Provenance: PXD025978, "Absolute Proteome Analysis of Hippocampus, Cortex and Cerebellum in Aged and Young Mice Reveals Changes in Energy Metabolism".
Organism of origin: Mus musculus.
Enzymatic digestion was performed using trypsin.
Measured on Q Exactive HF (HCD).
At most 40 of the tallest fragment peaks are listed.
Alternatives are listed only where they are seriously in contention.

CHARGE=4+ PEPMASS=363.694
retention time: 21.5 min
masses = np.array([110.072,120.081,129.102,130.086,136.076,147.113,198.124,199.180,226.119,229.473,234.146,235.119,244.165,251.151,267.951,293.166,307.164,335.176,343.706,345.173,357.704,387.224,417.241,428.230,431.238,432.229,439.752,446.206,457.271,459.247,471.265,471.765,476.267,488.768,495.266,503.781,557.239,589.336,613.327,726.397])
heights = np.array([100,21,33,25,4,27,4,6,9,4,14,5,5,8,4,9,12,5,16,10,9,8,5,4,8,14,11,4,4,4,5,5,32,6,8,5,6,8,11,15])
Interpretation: TRRNSVFQQGMK
Match confidence: very likely, 90%
Also possible: none
Modifications: none | Formula: C60H102N22O18S | Monoisotopic mass: 1450.7463 Da | Share of listed intensity explained: 28% | Bond coverage: 5 of 11 | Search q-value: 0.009 | Order not fixed by the main ion series: T1-V6, G10-M11
Peaks accounted for: y1-H2O = 129.102; y1 = 147.113; y1-NH3 = 130.086; imm(F) = 120.081; b6++ = 357.704; b8++ = 495.266; b7++ = 431.238; y3 = 335.176; y4-NH3 = 446.206